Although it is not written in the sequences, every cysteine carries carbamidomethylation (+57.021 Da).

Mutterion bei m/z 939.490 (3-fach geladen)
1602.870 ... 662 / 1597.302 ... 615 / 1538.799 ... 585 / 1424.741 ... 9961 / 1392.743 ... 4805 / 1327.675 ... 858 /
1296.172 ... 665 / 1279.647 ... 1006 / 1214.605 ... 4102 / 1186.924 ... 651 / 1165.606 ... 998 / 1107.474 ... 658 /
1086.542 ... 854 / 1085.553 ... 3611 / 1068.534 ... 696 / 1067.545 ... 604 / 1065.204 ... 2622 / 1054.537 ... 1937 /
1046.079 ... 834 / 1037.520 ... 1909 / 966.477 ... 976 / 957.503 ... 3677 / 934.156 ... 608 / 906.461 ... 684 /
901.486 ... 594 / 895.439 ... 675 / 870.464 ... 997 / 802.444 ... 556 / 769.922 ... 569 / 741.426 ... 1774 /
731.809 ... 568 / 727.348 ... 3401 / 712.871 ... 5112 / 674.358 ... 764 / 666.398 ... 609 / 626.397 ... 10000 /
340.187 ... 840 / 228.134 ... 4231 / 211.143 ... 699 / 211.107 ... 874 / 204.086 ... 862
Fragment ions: 211.11 [b(2)-NH3], 211.14 [int(LP)], 228.13 [b(2)], 340.19 [int(PLE)], 626.40 [y(6)], 712.87 [y(13) 2+], 727.35 [b(6)], 741.43 [y(7)], 870.46 [y(8)], 895.44 [b(8)], 957.50 [y(9)], 966.48 [b(9)], 1037.52 [b(10)], 1067.55 [y(10)-H2O], 1068.53 [y(10)-NH3], 1085.55 [y(10)], 1214.61 [y(11)], 1279.65 [b(11)], 1327.68 [y(12)], 1392.74 [b(12)], 1424.74 [y(13)], 1602.87 [b(14)]
Sequence: VQFSQHPAAAK[GG]LPLEQSEDPAGLIR
Confidence in the match: 0.99
Modified residues: a diglycine remnant of ubiquitin on K11 | Molecular formula: C124H198N36O39 | Calculated monoisotopic mass: 2815.4617 Da | Intensity explained: 79% | Cleavages seen: 14 of 24 | Protein match: Peptide-N(4)-(N-acetyl-beta-glucosaminyl)asparagine amidase (Ngly1, Q9JI78) | Neutral mass: 2815.448 Da

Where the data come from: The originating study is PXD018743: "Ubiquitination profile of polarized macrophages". The biological source of the sample is Mus musculus. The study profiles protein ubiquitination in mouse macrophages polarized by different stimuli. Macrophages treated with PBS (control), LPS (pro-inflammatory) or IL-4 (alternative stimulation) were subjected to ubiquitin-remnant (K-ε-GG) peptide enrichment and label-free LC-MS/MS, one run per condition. Experimental condition: material: macrophages; treatment: vehicle (PBS); extract: K-ε-GG ubiquitin remnant peptide enrichment. Cleavage enzyme: trypsin. Tandem mass spectra were obtained on Q Exactive by means of HCD fragmentation.